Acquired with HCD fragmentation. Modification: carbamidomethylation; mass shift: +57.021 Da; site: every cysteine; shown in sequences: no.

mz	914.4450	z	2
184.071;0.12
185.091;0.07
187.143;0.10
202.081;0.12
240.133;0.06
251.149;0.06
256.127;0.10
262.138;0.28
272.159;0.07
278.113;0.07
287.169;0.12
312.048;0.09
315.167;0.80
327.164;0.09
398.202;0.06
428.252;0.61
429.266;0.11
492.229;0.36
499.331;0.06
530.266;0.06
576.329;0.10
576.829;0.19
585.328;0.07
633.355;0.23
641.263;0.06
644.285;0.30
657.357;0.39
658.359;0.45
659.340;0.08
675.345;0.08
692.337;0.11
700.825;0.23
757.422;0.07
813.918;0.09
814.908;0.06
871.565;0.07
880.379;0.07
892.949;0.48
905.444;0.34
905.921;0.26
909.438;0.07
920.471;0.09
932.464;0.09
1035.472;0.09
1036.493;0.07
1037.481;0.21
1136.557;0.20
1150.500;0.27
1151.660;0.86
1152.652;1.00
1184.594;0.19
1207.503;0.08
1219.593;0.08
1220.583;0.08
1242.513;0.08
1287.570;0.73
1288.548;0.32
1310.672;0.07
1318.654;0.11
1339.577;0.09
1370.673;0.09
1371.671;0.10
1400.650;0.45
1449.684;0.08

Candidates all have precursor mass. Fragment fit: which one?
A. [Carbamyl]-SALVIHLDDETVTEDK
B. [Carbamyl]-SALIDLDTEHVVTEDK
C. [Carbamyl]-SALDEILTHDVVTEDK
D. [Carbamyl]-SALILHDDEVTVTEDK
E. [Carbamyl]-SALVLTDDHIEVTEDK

D
Counting the matched b and y ions gives 7 for A, 8 for B, 5 for C, 16 for D and 5 for E.

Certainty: good
What each peak is: {"y2": 262.138, "y4": 492.229, "y6": 692.337, "y8": 920.471, "y9": 1035.472, "y10": 1150.500, "y11": 1287.570, "y11(2+)": 644.285, "y12": 1400.650, "y12(2+)": 700.825, "y14(2+)": 813.918, "b2": 202.081, "b3": 315.167, "b4": 428.252, "b9": 1037.481, "b10": 1136.557, "b2-H2O": 184.071, "b11-H2O": 1219.593, "b12-H2O": 1318.654, "a3": 287.169, "prec-H2O(2+)": 905.444, "internal LH": 251.149}